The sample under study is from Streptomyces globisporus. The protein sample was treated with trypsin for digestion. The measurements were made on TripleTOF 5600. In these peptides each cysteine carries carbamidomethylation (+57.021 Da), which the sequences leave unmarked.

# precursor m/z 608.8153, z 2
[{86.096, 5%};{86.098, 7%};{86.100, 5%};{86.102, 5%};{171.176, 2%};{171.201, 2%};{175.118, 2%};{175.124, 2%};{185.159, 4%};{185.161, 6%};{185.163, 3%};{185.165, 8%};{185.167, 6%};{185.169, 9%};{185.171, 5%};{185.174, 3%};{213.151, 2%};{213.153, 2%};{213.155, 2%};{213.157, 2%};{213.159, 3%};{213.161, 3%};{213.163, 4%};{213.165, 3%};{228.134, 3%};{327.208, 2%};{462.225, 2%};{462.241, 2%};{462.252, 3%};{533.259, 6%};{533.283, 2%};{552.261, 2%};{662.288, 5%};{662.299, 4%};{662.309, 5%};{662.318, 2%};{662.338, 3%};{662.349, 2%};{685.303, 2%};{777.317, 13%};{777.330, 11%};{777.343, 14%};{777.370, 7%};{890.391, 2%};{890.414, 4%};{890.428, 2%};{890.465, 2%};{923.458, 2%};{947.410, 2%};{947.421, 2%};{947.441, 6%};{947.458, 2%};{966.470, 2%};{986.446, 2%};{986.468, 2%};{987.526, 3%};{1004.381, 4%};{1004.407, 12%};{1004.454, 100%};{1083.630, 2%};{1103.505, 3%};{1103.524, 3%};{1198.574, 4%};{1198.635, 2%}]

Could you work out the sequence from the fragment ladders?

The neutral mass of the precursor (m/z 608.8153, 2+) is 1215.616 Da.

Stepping through the y ions from the C-terminus, beginning from water plus a proton (19.018):
y1 175.118: +156.100 = R
y? 462.225: +287.107 = a gap that could be T + W
y? 533.259: +71.034 = A
y? 662.309: +129.050 = E
y? 777.343: +115.034 = D
y? 890.428: +113.085 = L/I
y? 947.441: +57.013 = G
y? 1004.454: +57.013 = G
y? 1103.524: +99.070 = V
Difference between MH+ and the last y ion: 113.10 = L/I

Reading from the N-terminal end, the b series starts at a proton (1.007):
b2 213.159: +212.152 = a gap that could be L/I + V
b? 327.208: +114.049 = a gap consistent with N, or G + G

From these steps alone: LVGGLDEA<gap 287.107>R. L stands for leucine or isoleucine, which have the same mass.

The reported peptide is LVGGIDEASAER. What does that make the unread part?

287.107 = SAE (calculated 287.112)
Whole peptide: calculated 1215.610 Da, measured 1215.616.

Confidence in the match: 0.99
What each peak is: y1 175.118, y4 462.225, y5 533.259, y6 662.309, y7 777.343, y8 890.428, y9 947.441, y10 1004.454, y11 1103.524, y11(2+) 552.261, b2 213.159, b4 327.208, y10-18 986.446, a2 185.165, GGI internal 228.134, imm(L/I) 86.096